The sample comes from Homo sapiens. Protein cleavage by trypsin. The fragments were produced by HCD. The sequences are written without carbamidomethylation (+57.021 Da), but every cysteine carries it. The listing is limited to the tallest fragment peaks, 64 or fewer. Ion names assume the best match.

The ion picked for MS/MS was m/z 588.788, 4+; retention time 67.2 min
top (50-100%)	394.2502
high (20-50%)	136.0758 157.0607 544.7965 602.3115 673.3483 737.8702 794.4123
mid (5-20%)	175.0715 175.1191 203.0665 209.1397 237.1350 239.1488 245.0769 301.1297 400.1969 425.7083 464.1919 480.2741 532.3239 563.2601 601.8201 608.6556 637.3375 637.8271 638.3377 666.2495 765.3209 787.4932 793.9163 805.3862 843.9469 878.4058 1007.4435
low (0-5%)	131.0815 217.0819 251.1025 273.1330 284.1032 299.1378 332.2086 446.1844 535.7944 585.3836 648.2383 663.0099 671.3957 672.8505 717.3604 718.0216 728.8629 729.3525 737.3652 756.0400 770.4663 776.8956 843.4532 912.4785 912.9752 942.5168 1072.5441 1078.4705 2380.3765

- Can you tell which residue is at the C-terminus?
  R (arginine).

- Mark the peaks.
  [(175.1191, "y1 +R"), (532.3239, "y4 +PFI"), (787.4932, "y6 +VR"), (394.2502, "y6++"), (480.2741, "y8++ +GD"), (544.7965, "y9++ +E"), (602.3115, "y10++ +N[+0.9840]"), (637.8271, "y11++ +A"), (673.3483, "y12++ +A"), (737.8702, "y13++ +E"), (794.4123, "y14++ +L"), (843.9469, "y15++ +V"), (912.4785, "y16++ +H"), (608.6556, "y16+++"), (663.0099, "y17+++ +Y"), (717.3604, "y18+++ +Y"), (203.0665, "b2 +SD"), (666.2495, "b5 +YYH"), (765.3209, "b6 +V"), (878.4058, "b7 +L"), (1007.4435, "b8 +E"), (1078.4705, "b9 +A"), (671.3957, "y5-NH3"), (770.4663, "y6-NH3"), (942.5168, "y8-NH3"), (535.7944, "y9-H2O++"), (728.8629, "y13-H2O++"), (729.3525, "y13-NH3++"), (648.2383, "b5-H2O"), (175.0715, "a2"), (209.1397, "internal-HV-CO"), (217.0819, "internal-N[+0.9840]E-CO"), (237.1350, "internal-HV"), (245.0769, "internal-N[+0.9840]E"), (273.1330, "internal-YH-CO"), (301.1297, "internal-YH"), (400.1969, "internal-YHV"), (464.1919, "internal-YYH"), (563.2601, "internal-YYHV"), (136.0758, "Imm-Y"), (912.9752, "y16++ iso1")]

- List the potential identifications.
  SDYYHVLEAAN[+0.9840]EGDVRPFIR [confident]